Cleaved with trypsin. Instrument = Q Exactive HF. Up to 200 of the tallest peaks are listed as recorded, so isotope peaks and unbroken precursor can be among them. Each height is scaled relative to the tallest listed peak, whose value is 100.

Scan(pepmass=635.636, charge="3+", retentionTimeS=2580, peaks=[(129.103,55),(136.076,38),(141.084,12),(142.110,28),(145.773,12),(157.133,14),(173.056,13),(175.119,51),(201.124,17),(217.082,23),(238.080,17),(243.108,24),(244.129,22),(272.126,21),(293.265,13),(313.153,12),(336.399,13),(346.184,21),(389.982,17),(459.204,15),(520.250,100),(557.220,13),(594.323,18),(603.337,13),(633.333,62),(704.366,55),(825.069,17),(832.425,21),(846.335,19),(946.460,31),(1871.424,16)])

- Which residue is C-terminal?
  R, arginine.

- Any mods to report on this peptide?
  No, none to report.

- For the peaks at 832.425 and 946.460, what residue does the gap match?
  Gap: 114.035 | Match: asparagine (N) | Residue mass: 114.043

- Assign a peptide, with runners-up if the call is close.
  * DGVTDDTAAINQAISSGNR 99%

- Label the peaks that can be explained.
  - 520.250: y5+
- 633.333: y6+
- 704.366: y7+
- 175.119: y1+
- 946.460: y9+
- 243.108: internal-NQ
- 217.082: internal-TD
- 244.129: a3+
- 272.126: b3+
- 832.425: y8+
- 346.184: y3+
- 846.335: b9+
- 201.124: internal-VT
- 173.056: b2+